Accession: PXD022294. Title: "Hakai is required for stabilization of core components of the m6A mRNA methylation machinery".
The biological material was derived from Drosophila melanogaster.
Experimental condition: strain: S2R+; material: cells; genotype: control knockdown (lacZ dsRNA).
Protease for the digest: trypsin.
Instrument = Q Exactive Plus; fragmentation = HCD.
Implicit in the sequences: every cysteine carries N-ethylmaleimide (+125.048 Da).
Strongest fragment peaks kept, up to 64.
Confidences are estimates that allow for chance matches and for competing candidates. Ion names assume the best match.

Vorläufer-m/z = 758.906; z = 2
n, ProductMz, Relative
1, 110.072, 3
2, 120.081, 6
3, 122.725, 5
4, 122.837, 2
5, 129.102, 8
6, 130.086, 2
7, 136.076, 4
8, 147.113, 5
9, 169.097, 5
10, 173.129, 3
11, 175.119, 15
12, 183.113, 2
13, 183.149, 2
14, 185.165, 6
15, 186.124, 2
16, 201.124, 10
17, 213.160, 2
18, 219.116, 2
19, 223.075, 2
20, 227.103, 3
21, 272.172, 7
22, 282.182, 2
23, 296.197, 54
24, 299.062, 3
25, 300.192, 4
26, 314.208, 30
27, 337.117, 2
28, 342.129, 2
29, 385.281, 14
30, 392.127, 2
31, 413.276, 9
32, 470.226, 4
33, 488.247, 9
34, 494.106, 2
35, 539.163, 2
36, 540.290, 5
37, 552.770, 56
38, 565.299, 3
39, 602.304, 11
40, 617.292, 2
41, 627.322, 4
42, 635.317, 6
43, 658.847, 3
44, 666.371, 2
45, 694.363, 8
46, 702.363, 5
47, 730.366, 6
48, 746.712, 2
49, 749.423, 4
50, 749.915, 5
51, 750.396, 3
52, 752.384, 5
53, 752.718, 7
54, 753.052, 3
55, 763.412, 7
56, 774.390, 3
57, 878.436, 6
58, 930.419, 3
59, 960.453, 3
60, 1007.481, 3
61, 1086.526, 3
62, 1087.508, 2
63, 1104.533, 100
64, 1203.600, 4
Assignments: 120.081 imm. F, 173.129 a(2), 175.119 y(1), 183.113 b(2)-H2O, 185.165 int LV-CO, 201.124 b(2), 213.160 int LV, 227.103 int PE, 282.182 int SLV-H2O, 296.197 b(3)-H2O, 300.192 int SLV, 314.208 b(3), 342.129 int PED, 385.281 a(4), 413.276 b(4), 470.226 int PEDK, 488.247 y(4), 552.770 y(9) 2+, 602.304 y(10) 2+, 617.292 int PEDKF, 635.317 y(5), 658.847 y(11) 2+, 702.363 y(12) 2+, 750.396 prec-NH3 2+, 763.412 y(6), 878.436 y(7), 1007.481 y(8), 1086.526 y(9)-H2O, 1087.508 y(9)-NH3, 1104.533 y(9), 1203.600 y(10)
Candidate sequences:
  LSLVPEDKFPTDR (99%)
Modifications: none
Cleavages seen: 10 of 12
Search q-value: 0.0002
Organism: Drosophila melanogaster
Precursor neutral mass: 1515.797 Da
Order not fixed by the main ion series: P10-D12